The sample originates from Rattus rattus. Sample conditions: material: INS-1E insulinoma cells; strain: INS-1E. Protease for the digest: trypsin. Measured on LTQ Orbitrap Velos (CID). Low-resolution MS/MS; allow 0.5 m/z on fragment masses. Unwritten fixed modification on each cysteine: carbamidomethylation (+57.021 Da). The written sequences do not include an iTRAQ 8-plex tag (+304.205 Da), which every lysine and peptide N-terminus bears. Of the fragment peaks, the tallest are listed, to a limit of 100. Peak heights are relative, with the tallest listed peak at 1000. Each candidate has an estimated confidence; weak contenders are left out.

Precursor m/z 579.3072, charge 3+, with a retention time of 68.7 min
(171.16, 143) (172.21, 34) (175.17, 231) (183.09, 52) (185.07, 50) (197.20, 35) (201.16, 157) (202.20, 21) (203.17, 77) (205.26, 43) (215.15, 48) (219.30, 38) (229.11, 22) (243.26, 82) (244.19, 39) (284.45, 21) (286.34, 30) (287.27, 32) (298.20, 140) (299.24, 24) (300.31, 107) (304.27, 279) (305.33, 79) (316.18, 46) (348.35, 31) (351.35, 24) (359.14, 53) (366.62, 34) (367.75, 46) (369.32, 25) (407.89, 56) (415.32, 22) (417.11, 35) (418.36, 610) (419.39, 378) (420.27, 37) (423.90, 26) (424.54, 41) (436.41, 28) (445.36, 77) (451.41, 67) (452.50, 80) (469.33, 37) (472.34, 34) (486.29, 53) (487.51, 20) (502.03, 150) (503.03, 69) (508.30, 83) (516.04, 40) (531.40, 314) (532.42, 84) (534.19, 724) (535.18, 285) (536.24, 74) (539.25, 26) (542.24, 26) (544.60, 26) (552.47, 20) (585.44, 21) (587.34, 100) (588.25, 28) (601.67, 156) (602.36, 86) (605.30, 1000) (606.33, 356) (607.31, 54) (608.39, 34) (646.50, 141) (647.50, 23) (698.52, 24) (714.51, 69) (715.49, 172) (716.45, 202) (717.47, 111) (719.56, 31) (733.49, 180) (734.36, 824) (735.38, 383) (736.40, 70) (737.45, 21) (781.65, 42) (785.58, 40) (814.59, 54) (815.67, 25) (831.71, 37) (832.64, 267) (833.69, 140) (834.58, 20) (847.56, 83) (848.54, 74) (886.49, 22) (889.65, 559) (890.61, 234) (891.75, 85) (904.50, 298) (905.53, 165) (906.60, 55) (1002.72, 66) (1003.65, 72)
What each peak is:
- 175.17: y1+ +R
- 304.27: y2+ +E
- 534.19: y4+ +DD
- 605.30: y5+ +A
- 734.36: y6+ +E
- 847.56: y7+ +I
- 904.50: y8+ +G
- 418.36: b1+ +I
- 531.40: b2+ +L
- 646.50: b3+ +D
- 733.49: b4+ +S
- 832.64: b5+ +V
- 889.65: b6+ +G
- 1002.72: b7+ +I
- 502.03: b7++
- 587.34: y5-H2O+
- 715.49: b4-H2O+
- 814.59: b5-H2O+
- 532.42: b2+ isotope
- 535.18: y4+ isotope
- 606.33: y5+ isotope
- 647.50: b3+ isotope
- 735.38: y6+ isotope
- 815.67: b5-H2O+ isotope
- 833.69: b5+ isotope
- 890.61: b6+ isotope
- 905.53: y8+ isotope
Peptide call: ILDSVGIEADDER (confident, 99%)
Modified residues: only the fixed ones
Monoisotopic mass: 1734.8943 Da
Error: +3.2 ppm
Matched intensity: 65%
Cleavages seen: 11 of 12
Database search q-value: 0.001
Order not shown by the fragments: none